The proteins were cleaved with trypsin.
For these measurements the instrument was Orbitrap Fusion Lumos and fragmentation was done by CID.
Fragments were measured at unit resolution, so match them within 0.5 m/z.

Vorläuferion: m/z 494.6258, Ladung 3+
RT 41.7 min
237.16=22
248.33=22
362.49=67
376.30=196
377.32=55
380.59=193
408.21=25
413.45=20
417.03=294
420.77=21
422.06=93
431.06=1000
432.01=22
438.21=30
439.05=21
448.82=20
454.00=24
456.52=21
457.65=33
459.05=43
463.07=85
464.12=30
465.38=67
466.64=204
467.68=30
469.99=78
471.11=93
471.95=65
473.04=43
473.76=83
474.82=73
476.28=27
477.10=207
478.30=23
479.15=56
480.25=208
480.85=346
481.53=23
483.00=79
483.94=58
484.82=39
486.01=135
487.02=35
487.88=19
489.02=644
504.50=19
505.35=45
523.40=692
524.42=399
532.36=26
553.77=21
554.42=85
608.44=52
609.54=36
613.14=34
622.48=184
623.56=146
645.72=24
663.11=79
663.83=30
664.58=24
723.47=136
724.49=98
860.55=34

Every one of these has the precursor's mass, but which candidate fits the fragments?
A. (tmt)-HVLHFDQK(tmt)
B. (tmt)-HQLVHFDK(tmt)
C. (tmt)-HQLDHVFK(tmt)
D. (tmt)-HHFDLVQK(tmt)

Pick C, (tmt)-HQLDHVFK(tmt). Count the b and y ions that match: 5 for A, 5 for B, 13 for C and 3 for D.

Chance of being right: 99%
Annotated peaks:
| m/z | ion |
|---|---|
| 376.30 | y1 |
| 523.40 | y2 |
| 622.48 | y3 |
| 380.59 | y4(2+) |
| 608.44 | b3 |
| 723.47 | b4 |
| 860.55 | b5 |
| 431.06 | b5(2+) |
| 480.25 | b6(2+) |
| 422.06 | b5-H2O(2+) |
| 489.02 | precursor-H2O(3+) |
| 377.32 | y1 13C |